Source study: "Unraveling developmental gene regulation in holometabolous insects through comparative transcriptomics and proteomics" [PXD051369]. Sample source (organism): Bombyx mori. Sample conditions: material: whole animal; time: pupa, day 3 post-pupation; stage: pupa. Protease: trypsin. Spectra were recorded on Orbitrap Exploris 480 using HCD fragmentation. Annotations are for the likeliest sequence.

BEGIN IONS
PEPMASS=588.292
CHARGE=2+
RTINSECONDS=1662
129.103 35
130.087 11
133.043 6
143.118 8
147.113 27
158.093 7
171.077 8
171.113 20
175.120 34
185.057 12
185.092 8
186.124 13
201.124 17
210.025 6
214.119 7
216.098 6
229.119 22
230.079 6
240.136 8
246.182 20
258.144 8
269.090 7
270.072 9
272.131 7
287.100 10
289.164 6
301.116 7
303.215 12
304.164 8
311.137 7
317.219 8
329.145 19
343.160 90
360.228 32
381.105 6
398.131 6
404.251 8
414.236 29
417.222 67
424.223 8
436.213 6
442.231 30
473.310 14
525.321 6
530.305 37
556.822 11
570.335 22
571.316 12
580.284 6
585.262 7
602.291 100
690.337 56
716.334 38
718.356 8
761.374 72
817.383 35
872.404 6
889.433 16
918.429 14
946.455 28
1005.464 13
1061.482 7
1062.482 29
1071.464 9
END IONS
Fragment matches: 602.291 y5, 716.334 y6, 817.383 y7, 175.120 y1, 442.231 b5-H2O, 1062.482 y10, 171.113 b2, 918.429 y8, 1005.464 y9, 258.144 b3, 304.164 y2, 240.136 b3-H2O, 143.118 a2, 585.262 y5-NH3, 158.093 y1-NH3
Call: LGSTTNPSNER, probability 90%
Mods: none
Elemental formula: C46H78N16O20
Share of listed intensity explained: 29%
Order not shown by the fragments: P7-N9